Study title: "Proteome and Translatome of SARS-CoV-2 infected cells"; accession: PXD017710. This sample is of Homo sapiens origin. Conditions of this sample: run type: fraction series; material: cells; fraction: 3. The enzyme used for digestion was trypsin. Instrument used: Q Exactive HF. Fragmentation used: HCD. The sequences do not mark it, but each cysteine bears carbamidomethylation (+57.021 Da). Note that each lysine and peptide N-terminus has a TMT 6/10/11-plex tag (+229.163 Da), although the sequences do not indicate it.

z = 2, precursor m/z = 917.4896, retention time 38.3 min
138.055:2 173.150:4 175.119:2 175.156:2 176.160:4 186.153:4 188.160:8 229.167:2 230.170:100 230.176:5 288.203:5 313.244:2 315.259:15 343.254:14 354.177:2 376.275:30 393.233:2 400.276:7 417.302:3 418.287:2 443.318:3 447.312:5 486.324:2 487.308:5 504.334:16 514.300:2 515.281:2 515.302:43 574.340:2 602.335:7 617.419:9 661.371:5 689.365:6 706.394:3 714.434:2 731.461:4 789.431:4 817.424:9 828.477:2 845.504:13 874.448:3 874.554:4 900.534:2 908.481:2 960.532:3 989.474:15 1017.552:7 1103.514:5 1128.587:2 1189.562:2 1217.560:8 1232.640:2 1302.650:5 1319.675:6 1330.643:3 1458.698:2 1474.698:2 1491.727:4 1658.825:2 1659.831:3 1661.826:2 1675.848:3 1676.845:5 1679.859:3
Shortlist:
1. IGDSSQGDNNLQK [0.99]
Mass error: +0.7 ppm; Explained intensity: 81%; Bonds covered: 12 of 12; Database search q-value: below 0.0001; Protein: Ubiquitin-protein ligase E3A (UBE3A, Q05086); Residues: 214-226; Species: Homo sapiens
Interpreted peaks: whole tag at 230.170, b3 at 515.302, y1 at 376.275, y2 at 504.334, a1 at 315.259, b8 at 989.474, b1 at 343.254, y5 at 845.504, y3 at 617.419, b6 at 817.424, b10 at 1217.560, b4 at 602.335, y7 at 1017.552, b2 at 400.276, b5 at 689.365, y10 at 1319.675, y10-NH3 at 1302.650, b9 at 1103.514, a5 at 661.371, a3 at 487.308, a6 at 789.431, y4 at 731.461, y12 at 1491.727, b7 at 874.448, b11 at 1330.643, y6 at 960.532, a10 at 1189.562, b12 at 1458.698, y5-NH3 at 828.477, precursor-H2O 2+ at 908.481, y8-NH3 at 1128.587, y2-H2O at 486.324, a4 at 574.340, y4-NH3 at 714.434, y12-NH3 at 1474.698, y9 at 1232.640